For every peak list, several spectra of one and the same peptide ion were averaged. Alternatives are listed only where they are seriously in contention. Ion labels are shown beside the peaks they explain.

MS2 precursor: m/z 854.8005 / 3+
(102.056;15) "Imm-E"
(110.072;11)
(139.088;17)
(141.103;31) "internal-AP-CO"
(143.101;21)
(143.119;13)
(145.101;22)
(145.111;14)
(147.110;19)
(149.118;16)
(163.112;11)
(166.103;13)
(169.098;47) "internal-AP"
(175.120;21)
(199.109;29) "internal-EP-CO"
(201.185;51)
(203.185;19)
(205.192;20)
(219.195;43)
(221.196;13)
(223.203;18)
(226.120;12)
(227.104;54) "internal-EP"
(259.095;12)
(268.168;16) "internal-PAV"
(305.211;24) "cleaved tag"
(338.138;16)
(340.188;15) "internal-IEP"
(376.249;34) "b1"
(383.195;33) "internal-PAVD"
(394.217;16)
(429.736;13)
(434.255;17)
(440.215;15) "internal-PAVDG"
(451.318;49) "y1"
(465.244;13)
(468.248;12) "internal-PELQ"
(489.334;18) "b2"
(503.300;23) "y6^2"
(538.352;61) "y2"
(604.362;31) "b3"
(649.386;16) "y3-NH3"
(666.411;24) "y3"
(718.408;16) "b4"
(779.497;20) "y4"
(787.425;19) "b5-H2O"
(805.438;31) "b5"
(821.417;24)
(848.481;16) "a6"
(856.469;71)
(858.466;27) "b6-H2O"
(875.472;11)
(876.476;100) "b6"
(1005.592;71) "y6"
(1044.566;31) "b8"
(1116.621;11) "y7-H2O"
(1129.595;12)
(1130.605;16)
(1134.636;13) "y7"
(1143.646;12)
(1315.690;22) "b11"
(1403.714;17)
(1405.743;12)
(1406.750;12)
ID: [iTRAQ8plex]-ALDNSAPAVDGIEPELQSK[iTRAQ8plex] (confidence 99%)
Cleavages seen: 14 of 18
Source protein: NADH-quinone oxidoreductase subunit G (nuoG, P33602)
Location: 464-482
Protein's organism: Escherichia coli
Residues the ladder does not order: P7-A8, V9-G11, P14-E15

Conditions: Derived from Escherichia coli. Fragmentation mode: HCD.